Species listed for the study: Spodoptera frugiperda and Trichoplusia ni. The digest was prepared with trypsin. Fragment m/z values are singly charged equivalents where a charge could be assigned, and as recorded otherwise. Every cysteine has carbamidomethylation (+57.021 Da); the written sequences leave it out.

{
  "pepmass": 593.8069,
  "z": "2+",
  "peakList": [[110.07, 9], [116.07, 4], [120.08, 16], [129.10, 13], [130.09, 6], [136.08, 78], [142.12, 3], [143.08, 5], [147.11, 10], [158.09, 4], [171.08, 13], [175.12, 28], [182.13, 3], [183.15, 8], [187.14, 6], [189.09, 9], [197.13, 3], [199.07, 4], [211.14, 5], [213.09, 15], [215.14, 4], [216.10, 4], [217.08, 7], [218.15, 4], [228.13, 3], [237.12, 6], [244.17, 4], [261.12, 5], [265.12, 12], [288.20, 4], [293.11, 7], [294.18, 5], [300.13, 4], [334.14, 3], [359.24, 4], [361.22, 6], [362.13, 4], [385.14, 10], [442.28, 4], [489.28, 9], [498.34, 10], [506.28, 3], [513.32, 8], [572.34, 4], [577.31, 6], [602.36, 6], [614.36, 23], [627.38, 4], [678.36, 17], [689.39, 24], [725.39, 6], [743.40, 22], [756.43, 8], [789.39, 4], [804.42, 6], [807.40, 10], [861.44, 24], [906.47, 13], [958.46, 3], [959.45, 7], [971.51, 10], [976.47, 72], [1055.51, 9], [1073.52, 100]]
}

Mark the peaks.
y(1)-NH3 = 158.09, y(1) = 175.12, a(2) = 183.15, b(2) = 211.14, int(PN[Deamidated]) = 213.09, int(QS) = 216.10, y(3) = 361.22, int(PN[Deamidated]GD) = 385.14, y(4) = 489.28, y(5) = 602.36, y(6) = 689.39, y(7) = 804.42, y(8) = 861.44, y(9)-H2O = 958.46, y(9)-NH3 = 959.45, y(9) = 976.47, y(10)-H2O = 1055.51, y(10) = 1073.52

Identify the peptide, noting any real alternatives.
IPN[Deamidated]GDSLQSVR (confident, 99%)

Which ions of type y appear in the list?
y1, y3, y4, y5, y6, y7, y8, y9 and y10.